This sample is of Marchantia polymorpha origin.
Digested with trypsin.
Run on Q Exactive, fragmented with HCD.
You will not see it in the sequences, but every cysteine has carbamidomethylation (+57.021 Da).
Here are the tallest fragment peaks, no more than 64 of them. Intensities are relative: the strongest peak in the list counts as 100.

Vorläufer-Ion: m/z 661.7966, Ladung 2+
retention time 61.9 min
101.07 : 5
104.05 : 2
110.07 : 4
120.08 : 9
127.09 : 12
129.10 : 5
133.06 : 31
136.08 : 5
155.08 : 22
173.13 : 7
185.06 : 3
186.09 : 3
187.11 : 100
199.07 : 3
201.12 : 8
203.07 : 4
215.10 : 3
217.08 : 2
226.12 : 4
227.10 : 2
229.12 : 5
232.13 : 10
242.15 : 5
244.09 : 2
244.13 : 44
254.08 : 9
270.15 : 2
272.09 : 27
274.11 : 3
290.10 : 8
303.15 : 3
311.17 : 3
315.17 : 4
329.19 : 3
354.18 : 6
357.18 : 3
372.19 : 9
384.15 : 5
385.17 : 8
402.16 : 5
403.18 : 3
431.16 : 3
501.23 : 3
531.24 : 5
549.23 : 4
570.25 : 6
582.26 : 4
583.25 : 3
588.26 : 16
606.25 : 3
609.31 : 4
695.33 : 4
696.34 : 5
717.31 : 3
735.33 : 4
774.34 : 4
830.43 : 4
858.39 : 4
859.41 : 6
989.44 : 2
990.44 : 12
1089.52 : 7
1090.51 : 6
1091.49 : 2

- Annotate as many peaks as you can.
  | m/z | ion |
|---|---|
| 187.11 | y2 +PA |
| 244.13 | y3 +G |
| 315.17 | y4 +A |
| 372.19 | y5 +G |
| 501.23 | y6 +E |
| 203.07 | b2 +DS |
| 290.10 | b3 +S |
| 531.24 | b5 +LQ |
| 588.26 | b6 +G |
| 735.33 | b7 +F |
| 226.12 | y3-H2O |
| 774.34 | y9-H2O |
| 185.06 | b2-H2O |
| 272.09 | b3-H2O |
| 385.17 | b4-H2O |
| 570.25 | b6-H2O |
| 127.09 | internal-GP-CO |
| 155.08 | internal-GP |
| 173.13 | internal-SL-CO |
| 186.09 | internal-QG |
| 199.07 | internal-SE-H2O |
| 201.12 | internal-SL |
| 217.08 | internal-SE |
| 242.15 | internal-LQ |
| 274.11 | internal-SEG |
| 101.07 | imm. Q |
| 120.08 | imm. F |

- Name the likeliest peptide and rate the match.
  DSSLQGFSEGAGPA - confident

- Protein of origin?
  BAT2 N-terminal domain-containing protein (AXG93_4291s1000, A0A176VQG3), residues 1837 to 1850; the same sequence is also encoded elsewhere (other genes: 1).

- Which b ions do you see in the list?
  b2, b3, b5, b6 and b7.

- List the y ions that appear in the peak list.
  y2, y3, y4, y5 and y6.

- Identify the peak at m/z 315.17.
  Peak m/z 315.17 -> y4: the last 4 residues (AGPA), charge 1+.